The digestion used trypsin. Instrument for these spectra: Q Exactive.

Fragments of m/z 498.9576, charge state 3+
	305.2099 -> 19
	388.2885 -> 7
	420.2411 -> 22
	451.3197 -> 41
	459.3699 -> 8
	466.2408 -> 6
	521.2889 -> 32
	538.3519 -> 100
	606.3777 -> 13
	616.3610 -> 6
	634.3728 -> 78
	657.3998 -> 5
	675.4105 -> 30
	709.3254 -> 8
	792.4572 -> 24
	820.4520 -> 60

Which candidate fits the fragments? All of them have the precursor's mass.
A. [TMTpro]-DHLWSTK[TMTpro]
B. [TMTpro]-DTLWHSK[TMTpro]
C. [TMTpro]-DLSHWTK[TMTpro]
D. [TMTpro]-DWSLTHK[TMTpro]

Answer: B ([TMTpro]-DTLWHSK[TMTpro]). Series b and y, matched ions: 2 for A, 7 for B, 2 for C and 2 for D.

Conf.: confident, 99%
What each peak is:
538.3519 y(2)
634.3728 b(3)
820.4520 b(4)
451.3197 y(1)
521.2889 b(2)
675.4105 y(3)
792.4572 a(4)
420.2411 b(1)
606.3777 a(3)
616.3610 b(3)-H2O
657.3998 y(3)-H2O